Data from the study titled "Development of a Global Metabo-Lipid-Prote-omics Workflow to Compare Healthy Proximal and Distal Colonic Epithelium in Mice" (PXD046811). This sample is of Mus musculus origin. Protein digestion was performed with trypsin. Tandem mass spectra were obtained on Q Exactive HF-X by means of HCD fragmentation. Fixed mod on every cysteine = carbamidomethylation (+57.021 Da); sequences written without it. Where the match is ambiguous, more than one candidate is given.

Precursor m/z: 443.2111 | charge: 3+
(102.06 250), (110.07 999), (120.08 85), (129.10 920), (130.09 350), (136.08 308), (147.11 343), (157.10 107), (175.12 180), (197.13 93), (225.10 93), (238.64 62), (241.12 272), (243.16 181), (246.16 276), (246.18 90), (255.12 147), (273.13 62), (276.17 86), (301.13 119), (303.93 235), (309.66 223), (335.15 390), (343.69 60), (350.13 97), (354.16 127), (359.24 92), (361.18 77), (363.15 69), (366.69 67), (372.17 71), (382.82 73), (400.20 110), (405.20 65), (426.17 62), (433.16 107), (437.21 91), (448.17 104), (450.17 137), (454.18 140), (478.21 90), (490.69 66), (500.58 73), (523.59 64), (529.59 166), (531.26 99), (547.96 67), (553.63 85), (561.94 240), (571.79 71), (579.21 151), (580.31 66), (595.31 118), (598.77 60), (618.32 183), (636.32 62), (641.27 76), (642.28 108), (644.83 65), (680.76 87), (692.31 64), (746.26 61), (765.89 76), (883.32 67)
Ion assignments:
m/z 175.12: y(1) +R
m/z 335.15: y(2) +C
m/z 450.17: y(3) +D
m/z 579.21: y(4) +E
m/z 692.31: y(5) +L
m/z 531.26: y(8) 2+ +RVN
m/z 400.20: y(9) 3+ +H
m/z 636.32: b(5)
m/z 433.16: y(3)-NH3
m/z 405.20: b(3)-H2O
m/z 618.32: b(5)-H2O
m/z 309.66: b(5)-H2O 2+
m/z 366.69: b(6)-NH3 2+
m/z 102.06: a(1)
m/z 437.21: precursor-H2O 3+
m/z 110.07: immonium H
Sequence: EHRVNLEDCR
Est. probability: 99%
Lower-ranked matches: none close
Modifications: only the fixed ones | Mass error: +1.2 ppm | Intensity explained: 33% | Source protein: Interferon-induced 35 kDa protein homolog (Ifi35, Q9D8C4) | Residues: 99-108 | Species: Mus musculus